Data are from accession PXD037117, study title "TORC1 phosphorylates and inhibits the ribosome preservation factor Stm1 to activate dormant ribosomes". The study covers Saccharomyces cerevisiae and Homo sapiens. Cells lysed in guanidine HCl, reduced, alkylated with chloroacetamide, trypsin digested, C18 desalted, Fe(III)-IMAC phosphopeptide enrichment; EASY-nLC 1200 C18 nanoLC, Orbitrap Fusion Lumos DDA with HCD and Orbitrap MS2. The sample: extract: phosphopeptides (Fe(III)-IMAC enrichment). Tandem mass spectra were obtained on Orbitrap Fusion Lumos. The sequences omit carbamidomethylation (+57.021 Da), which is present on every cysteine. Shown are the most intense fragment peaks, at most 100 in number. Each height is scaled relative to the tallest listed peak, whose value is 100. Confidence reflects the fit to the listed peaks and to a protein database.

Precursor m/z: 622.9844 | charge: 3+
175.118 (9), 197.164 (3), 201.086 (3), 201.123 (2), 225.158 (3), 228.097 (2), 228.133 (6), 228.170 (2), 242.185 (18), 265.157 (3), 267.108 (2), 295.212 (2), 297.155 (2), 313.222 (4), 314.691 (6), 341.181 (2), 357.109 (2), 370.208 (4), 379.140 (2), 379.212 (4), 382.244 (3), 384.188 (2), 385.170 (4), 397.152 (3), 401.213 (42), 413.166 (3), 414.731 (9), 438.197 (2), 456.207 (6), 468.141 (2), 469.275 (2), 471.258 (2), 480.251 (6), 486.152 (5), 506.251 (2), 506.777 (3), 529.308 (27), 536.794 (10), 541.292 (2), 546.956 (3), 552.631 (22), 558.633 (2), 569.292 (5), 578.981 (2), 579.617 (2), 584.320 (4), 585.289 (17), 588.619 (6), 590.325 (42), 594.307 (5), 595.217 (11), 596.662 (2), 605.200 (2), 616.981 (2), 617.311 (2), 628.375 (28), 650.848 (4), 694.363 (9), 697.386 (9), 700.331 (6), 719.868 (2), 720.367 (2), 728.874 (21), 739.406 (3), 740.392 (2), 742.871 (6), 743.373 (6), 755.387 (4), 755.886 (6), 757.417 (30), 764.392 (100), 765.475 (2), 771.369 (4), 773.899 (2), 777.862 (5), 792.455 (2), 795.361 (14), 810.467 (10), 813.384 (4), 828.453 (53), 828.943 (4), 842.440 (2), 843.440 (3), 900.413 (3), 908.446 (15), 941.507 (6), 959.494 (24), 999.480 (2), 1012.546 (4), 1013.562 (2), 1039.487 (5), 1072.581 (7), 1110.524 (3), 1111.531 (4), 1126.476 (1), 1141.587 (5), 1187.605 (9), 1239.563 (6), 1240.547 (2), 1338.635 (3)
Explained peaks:
- y1, 175.118
- int AE, 201.086
- int SL, 201.123
- b2-17, 225.158
- int VK, 228.170
- b2, 242.185
- y4^2, 265.157
- b3-18, 295.212
- b3, 313.222
- y5^2, 314.691
- y6-18^2, 370.208
- y6^2, 379.212
- b4-98, 382.244
- y3-17, 384.188
- y3, 401.213
- y7^2, 414.731
- b5-98, 469.275
- b9-98^2, 471.258
- y8^2, 480.251
- b10-98^2, 506.777
- y4, 529.308
- y9^2, 536.794
- y15^3, 585.289
- prec-98^3, 590.325
- y10^2, 594.307
- prec-18^3, 616.981
- prec-17^3, 617.311
- y5, 628.375
- y11^2, 650.848
- y12^2, 694.363
- b7-98, 697.386
- y13-98^2, 728.874
- y6-18, 739.406
- y6-17, 740.392
- y6, 757.417
- y14-98^2, 764.392
- y13^2, 777.862
- b7, 795.361
- b8-98, 810.467
- y14^2, 813.384
- y7, 828.453
- b8, 908.446
- b9-98, 941.507
- y8, 959.494
- b10-98, 1012.546
- b10-98+i, 1013.562
- b9, 1039.487
- y9, 1072.581
- b10, 1110.524
- b10+i, 1111.531
- b11-98, 1141.587
- y10, 1187.605
- b11, 1239.563
- b11+i, 1240.547
- b12, 1338.635
Best match: LKAS[+79.9663]SLDLMAEVKPER (strong, 90%); or LKASS[+79.9663]LDLMAEVKPER (very weak, 10%)
Modified residues: phosphorylation on S4; Formula: C77H136N21O28PS; Calculated mass: 1865.9322 Da; Mass error: -0.4 ppm; Bond coverage: 14 of 15; Observed mass: 1865.931 Da; Residues whose order the peaks leave open: P14-E15